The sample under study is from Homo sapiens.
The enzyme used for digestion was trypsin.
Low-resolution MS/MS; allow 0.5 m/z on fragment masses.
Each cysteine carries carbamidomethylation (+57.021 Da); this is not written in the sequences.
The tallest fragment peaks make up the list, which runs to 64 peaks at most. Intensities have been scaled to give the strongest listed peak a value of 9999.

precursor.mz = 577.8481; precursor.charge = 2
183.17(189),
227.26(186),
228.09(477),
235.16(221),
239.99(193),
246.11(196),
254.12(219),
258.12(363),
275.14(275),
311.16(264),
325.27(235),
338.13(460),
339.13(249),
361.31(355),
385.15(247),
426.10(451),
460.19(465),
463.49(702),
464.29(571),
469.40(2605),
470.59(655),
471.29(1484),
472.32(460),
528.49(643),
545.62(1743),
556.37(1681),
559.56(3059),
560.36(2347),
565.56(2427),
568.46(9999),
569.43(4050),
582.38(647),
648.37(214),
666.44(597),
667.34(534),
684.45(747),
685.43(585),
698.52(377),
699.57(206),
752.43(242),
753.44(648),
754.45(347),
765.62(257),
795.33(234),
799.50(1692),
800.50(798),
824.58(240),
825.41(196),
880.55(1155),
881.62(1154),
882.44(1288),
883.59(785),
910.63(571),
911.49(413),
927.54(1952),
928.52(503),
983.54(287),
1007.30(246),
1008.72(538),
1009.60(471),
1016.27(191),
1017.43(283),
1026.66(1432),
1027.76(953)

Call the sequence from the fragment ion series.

The 2+ precursor ion, m/z 577.8481, has neutral mass 1153.682 Da.

y ladder from the C-terminus, baseline water + proton = 19.018:
y2 275.14: +256.12 = tentatively K/Q + K/Q
y4 471.29: +196.15 = possibly P + V (order not shown)
y6 698.52: +227.23 = possibly A + R, or K/Q + V, or L/I + N (order not shown)
y7 799.50: +100.98 = T
y8 927.54: +128.04 = K/Q
y9 1026.66: +99.12 = V
Remaining mass between the last y ion and MH+: 128.03 = K/Q

Take a proton (1.007) as the start and read the b series from the N-terminus:
b? 556.37: +555.36 = an unassigned stretch
b? 684.45: +128.08 = K/Q
b? 880.55: +196.10 = possibly P + V (order not shown)
The last b ion falls 256.13 short of MH+ minus water, which corresponds to tentatively K/Q + K/Q

Given the precursor mass, the b ion at 556.37 and the y ion at 698.52 break bonds that are 99.19 apart: V

That gives (K/Q)V(K/Q)TV(K/Q)<gap 196.10><gap 256.12>; these steps do not settle the rest.

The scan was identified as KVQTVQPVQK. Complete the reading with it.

196.10: PV, 196.121 by calculation
256.12: QK, 256.154 by calculation
Peptide mass: 1153.682 Da (calculated).

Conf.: 0.99
Labelled peaks: 258.12 = y2-NH3+, 275.14 = y2+, 471.29 = y4+, 472.32 = y4+ 13C, 556.37 = b5+, 568.46 = p-H2O++, 582.38 = y5-NH3+, 666.44 = b6-H2O+, 684.45 = b6+, 698.52 = y6+, 699.57 = y6+ 13C, 753.44 = a7+, 799.50 = y7+, 800.50 = y7+ 13C, 880.55 = b8+, 927.54 = y8+, 928.52 = y8+ 13C, 1026.66 = y9+, 1027.76 = y9+ 13C